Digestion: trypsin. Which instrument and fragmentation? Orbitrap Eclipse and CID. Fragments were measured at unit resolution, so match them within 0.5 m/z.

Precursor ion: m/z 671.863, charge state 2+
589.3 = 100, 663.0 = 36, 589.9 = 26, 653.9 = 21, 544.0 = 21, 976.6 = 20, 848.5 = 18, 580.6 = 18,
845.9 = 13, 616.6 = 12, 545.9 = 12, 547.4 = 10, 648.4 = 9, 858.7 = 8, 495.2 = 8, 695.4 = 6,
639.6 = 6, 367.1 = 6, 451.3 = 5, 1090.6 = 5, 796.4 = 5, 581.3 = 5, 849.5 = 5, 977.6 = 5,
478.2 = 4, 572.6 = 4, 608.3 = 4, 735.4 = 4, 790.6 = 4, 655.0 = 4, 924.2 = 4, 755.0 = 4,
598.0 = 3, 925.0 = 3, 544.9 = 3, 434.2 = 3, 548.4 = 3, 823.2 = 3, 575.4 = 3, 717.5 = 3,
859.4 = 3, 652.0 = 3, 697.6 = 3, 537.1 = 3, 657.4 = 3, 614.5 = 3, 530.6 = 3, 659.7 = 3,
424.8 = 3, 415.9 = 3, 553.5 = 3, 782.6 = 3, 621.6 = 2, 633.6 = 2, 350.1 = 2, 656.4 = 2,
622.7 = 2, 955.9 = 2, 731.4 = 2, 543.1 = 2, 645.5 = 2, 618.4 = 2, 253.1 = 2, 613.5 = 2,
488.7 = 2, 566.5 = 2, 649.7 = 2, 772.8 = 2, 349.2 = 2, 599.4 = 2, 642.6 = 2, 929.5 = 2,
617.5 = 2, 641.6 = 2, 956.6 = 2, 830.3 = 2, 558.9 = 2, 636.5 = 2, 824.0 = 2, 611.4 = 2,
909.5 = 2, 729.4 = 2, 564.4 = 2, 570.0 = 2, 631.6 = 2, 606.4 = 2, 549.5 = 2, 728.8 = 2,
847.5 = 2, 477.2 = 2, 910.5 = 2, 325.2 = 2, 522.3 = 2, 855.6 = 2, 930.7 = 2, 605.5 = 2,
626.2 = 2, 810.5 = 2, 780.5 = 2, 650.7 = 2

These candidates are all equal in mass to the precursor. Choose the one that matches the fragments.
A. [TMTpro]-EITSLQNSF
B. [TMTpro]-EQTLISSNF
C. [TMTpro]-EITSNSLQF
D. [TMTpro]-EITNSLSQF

(A)

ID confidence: firm, 99%
Ions assigned:
y2	253.1
y3-H2O	349.2
y3-NH3	350.1
y3	367.1
y4-NH3	478.2
y4	495.2
b2	547.4
b2 isotope	548.4
y5	608.3
b3	648.4
precursor-H2O++	663.0
y6	695.4
b4-H2O	717.5
b4	735.4
y7	796.4
b5	848.5
b5 isotope	849.5
b6	976.6
b6 isotope	977.6
b7	1090.6